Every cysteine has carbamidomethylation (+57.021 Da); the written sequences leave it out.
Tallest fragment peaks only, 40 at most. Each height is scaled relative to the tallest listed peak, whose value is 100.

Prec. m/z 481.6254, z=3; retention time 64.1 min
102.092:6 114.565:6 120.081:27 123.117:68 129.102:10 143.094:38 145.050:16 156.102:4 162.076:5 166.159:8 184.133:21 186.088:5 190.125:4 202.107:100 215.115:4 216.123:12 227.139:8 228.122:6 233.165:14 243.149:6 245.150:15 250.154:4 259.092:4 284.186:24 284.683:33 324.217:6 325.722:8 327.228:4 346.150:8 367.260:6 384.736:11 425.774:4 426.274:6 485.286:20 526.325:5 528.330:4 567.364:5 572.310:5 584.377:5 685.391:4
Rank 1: FIEEVIKPLVQK
Assignment confidence: about even
Precursor neutral mass: 1441.854 Da
Peak assignments:
102.092 6 unknown
114.565 6 unknown
120.081 27 imm(F)
123.117 68 unknown
129.102 10 y_1-H2O
143.094 38 unknown
145.050 16 unknown
156.102 4 unknown
162.076 5 unknown
166.159 8 unknown
184.133 21 unknown
186.088 5 unknown
190.125 4 unknown
202.107 100 unknown
215.115 4 unknown
216.123 12 unknown
227.139 8 unknown
228.122 6 unknown
233.165 14 a_2
243.149 6 b_2-H2O
245.150 15 unknown
250.154 4 unknown
259.092 4 unknown
284.186 24 unknown
284.683 33 unknown
324.217 6 unknown
325.722 8 unknown
327.228 4 unknown
346.150 8 unknown
367.260 6 unknown
384.736 11 unknown
425.774 4 unknown
426.274 6 unknown
485.286 20 unknown
526.325 5 unknown
528.330 4 unknown
567.364 5 unknown
572.310 5 unknown
584.377 5 y_5
685.391 4 unknown

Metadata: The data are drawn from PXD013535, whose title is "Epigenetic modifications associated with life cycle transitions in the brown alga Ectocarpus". Sample species: Ectocarpus siliculosus. The sample: strain: Ec32; material: histones from isolated nuclei; extract: acid-extracted histones, SDS-PAGE gel band, protease digest. The digest was prepared with trypsin. Instrument and fragmentation method: Q Exactive HF-X, HCD.